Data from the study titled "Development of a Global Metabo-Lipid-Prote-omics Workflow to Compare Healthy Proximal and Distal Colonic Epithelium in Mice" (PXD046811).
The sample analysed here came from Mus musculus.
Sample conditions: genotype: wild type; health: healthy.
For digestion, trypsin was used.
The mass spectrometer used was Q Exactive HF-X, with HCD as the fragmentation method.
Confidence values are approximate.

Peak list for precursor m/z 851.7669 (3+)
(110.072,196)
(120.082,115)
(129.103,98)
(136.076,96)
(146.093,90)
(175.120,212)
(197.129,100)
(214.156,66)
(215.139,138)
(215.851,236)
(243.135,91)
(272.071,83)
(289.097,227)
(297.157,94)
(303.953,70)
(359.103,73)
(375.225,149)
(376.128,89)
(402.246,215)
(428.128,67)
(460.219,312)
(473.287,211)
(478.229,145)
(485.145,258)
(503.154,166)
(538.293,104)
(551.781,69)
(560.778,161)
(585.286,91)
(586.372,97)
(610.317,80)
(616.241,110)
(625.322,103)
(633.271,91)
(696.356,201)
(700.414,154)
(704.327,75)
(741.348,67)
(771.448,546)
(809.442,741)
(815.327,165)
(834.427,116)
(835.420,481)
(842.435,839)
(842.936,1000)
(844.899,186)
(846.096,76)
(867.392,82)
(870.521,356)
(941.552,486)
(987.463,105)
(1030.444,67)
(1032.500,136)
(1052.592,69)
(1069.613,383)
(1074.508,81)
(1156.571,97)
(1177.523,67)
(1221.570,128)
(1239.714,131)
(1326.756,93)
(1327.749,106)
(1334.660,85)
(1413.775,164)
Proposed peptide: no reliable match